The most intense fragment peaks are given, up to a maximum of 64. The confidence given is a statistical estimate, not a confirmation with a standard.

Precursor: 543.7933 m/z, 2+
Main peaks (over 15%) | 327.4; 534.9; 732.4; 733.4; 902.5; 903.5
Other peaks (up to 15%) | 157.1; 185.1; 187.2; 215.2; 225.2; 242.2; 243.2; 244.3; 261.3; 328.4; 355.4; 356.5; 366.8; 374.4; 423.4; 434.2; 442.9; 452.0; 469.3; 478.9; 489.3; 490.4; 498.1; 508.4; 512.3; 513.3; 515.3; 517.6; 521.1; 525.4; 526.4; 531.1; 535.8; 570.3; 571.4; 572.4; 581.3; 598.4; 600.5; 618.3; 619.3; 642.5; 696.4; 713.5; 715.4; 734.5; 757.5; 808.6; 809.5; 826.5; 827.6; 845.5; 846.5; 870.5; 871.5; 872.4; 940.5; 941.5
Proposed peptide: AIGINEDINK (firm)
Mods: none; Chemical formula: C46H79N13O17; Monoisotopic mass: 1085.5717 Da; Precursor error: +0.3 ppm; Intensity explained: 84%; Cleavages seen: 9 of 9; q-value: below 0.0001; Order taken from the database: none
Matched peaks:
- y2 +NK, 261.3
- y3 +I, 374.4
- y4 +D, 489.3
- y5 +E, 618.3
- y6 +N, 732.4
- y6²⁺, 366.8
- y7 +I, 845.5
- y8 +G, 902.5
- y8²⁺, 452.0
- y9²⁺ +I, 508.4
- b2 +AI, 185.1
- b3 +G, 242.2
- b4 +I, 355.4
- b5 +N, 469.3
- b6 +E, 598.4
- b7 +D, 713.5
- b8 +I, 826.5
- b9 +N, 940.5
- y6-NH3, 715.4
- b6-NH3, 581.3
- b8-H2O, 808.6
- b8-NH3, 809.5
- a2, 157.1
- a4, 327.4
- precursor-H2O²⁺, 534.9
- b4 M+1, 356.5
- y4 M+1, 490.4
- y5 M+1, 619.3
- y6 M+1, 733.4
- b8 M+1, 827.6
- y7 M+1, 846.5
- y8 M+1, 903.5

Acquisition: The study's record names Bathymodiolus thermophilus and Bathymodiolus azoricus. The sample: material: gill tissue. The protein sample was treated with trypsin for digestion. Fragment masses are of low resolution, good to about 0.5 m/z.